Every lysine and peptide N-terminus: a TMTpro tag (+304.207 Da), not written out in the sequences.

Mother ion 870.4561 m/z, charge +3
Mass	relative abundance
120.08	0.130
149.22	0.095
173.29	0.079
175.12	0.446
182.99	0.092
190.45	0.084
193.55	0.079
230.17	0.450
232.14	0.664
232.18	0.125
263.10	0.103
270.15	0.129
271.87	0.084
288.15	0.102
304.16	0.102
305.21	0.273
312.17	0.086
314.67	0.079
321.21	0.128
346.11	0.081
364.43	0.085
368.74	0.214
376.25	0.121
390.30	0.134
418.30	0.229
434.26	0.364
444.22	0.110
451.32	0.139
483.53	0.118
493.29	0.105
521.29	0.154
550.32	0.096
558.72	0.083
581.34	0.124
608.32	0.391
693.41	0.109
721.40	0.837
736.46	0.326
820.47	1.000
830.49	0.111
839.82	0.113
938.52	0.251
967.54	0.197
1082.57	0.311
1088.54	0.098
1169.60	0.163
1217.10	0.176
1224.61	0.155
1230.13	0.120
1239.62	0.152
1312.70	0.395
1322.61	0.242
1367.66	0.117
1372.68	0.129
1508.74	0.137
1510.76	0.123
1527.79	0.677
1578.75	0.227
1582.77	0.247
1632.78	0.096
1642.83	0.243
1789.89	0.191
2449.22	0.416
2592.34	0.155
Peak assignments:
120.08  immonium F
175.12  y1
263.10  internal FD
270.15  internal SSL-H2O
288.15  internal SSL
304.16  y2
305.21  whole tag
368.74  y3^2+
434.26  b1
493.29  a2
521.29  b2
608.32  b3
693.41  a4
721.40  b4
736.46  y3
820.47  b5
938.52  y5
967.54  b6
1082.57  b7
1169.60  b8
1312.70  y9
1367.66  b10-NH3
1510.76  y11-NH3
1527.79  y11
1642.83  y12
1789.89  y13
Top candidate: ESSLVFDSQSSSISN(deam)KER (high)
PTMs: deamidation on N15
Molecular formula: C98[13C]14H183N25[15N]4O41
Calculated monoisotopic mass: 2608.3477 Da
Error: -0.5 ppm
Matched intensity: 56%
Bonds covered: 13 of 17
Organism: Mus musculus
Precursor neutral mass: 2608.346 Da

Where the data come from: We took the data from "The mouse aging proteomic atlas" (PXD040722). Organism of origin: Mus musculus. Sample conditions: strain: C57BL/6J; genotype: wild type; mixed in run: ages 6, 15, 24 and 30 months. Digestion: trypsin. Analysis was carried out on Orbitrap Fusion Lumos.